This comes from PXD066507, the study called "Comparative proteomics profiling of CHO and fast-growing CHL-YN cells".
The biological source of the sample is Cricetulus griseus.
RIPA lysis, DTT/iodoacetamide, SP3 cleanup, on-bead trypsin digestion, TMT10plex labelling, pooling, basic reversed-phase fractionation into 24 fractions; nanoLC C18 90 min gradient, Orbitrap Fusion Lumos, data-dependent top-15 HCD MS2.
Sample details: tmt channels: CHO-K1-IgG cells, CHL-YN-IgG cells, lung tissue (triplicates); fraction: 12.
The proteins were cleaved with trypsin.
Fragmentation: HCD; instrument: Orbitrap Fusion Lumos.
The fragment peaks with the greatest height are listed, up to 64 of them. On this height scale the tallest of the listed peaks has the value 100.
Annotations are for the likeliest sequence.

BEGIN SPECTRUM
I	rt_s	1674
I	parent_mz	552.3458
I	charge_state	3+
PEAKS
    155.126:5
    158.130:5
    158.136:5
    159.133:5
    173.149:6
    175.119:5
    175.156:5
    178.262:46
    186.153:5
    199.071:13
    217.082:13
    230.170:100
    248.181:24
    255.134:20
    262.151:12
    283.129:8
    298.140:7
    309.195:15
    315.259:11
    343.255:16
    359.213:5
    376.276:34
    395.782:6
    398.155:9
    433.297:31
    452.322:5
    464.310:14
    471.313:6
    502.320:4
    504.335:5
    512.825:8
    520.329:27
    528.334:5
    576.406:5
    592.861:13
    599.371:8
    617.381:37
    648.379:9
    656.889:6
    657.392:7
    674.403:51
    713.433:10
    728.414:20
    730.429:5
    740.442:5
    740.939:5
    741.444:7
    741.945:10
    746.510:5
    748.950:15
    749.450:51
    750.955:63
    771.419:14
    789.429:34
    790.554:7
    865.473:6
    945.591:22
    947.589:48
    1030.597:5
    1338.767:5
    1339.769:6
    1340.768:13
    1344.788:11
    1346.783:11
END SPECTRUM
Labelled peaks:
mz,ion
230.170,whole tag
315.259,a1
343.255,b1
376.276,y1
395.782,y3(2+)
464.310,y4(2+)
471.313,b2
528.334,b3
592.861,y7(2+)
599.371,b4
648.379,y8-NH3(2+)
656.889,y8(2+)
657.392,y8(2+) iso1
728.414,b5
790.554,y3
865.473,b6
Potential peptides:
#1 (tmt)-LQGAEHGK(tmt)K(tmt), 0.98
Modified residues: a TMT 6/10/11-plex tag on the N-terminus, a TMT 6/10/11-plex tag on K8 and a TMT 6/10/11-plex tag on K9; Formula: C65[13C]12H130N17[15N]3O19; Monoisotopic mass: 1654.0135 Da; Precursor mass error: +1.3 ppm; Explained intensity: 27%; Neutral mass: 1654.016 Da